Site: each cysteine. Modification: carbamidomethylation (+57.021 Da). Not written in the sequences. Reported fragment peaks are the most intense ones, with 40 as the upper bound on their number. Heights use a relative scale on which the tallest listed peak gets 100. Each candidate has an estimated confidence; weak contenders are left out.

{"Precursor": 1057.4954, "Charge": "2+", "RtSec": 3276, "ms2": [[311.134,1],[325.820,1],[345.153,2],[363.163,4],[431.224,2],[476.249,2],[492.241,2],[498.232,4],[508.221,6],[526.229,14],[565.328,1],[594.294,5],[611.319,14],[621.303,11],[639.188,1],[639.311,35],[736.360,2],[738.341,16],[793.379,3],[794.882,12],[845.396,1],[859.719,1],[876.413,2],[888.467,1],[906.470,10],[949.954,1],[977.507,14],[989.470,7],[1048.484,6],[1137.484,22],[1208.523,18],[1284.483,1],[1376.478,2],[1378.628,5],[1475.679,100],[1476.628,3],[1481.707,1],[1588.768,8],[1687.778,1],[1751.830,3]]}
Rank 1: SGAFYLPGLAPVNFCDEEK (0.90)
Theoretical neutral mass: 2112.9826 Da
Precursor mass error: -3.0 ppm
Share of listed intensity explained: 91%
Peak identities: b4-H2O 345.153; b4 363.163; int(YLPG) 431.224; a5 498.232; b5-H2O 508.221; b5 526.229; a6 611.319; b6-H2O 621.303; b6 639.311; b7 736.360; y13 2+ 738.341; b8 793.379; y14 2+ 794.882; y15 2+ 876.413; b9-H2O 888.467; b9 906.470; y16 2+ 949.954; b10 977.507; precursor-H2O 2+ 1048.484; y9 1137.484; y10 1208.523; y12 1378.628; y13 1475.679; y14 1588.768; y15 1751.830

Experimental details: Sample details: run type: standard. Fragmentation technique: HCD. Origin: chemical peptide synthesis.